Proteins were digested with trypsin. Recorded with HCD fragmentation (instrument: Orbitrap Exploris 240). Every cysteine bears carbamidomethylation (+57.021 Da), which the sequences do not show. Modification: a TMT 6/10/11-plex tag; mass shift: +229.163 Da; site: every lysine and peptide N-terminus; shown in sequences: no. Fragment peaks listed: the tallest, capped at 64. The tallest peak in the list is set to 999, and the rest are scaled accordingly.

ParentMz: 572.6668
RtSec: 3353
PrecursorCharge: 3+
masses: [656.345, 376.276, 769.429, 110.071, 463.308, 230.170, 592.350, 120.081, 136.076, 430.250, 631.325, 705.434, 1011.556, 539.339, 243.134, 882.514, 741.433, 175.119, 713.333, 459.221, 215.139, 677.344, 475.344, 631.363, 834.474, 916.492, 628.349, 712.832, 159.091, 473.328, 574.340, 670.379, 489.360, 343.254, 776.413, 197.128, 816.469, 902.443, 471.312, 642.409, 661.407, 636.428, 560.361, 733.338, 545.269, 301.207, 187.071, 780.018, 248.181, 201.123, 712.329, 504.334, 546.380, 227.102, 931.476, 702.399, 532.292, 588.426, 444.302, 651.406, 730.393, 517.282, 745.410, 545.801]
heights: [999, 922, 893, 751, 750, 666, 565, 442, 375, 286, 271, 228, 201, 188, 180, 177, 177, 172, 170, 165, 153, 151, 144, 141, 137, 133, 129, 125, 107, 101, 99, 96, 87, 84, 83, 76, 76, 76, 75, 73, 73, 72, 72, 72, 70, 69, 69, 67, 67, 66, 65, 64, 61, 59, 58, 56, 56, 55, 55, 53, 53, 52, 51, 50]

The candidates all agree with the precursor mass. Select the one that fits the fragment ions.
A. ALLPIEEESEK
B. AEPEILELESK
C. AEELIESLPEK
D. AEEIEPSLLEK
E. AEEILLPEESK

B - AEPEILELESK. Number of matched b and y ions: 3 for A, 11 for B, 3 for C, 3 for D and 5 for E.

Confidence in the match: 99%
Ions assigned:
y(1) +K	376.276
y(2) +S	463.308
y(3) +E	592.350
y(4) +L	705.434
y(5) +E	834.474
b(1) +A	301.207
b(2) +E	430.250
b(4) +PE	656.345
b(5) +I	769.429
b(6) +L	882.514
b(7) +E	1011.556
y(3)-H2O	574.340
y(5)-H2O	816.469
a(4)	628.349
a(5)	741.433
int. EI-CO	215.139
int. EP	227.102
int. EI	243.134
cleaved tag	230.170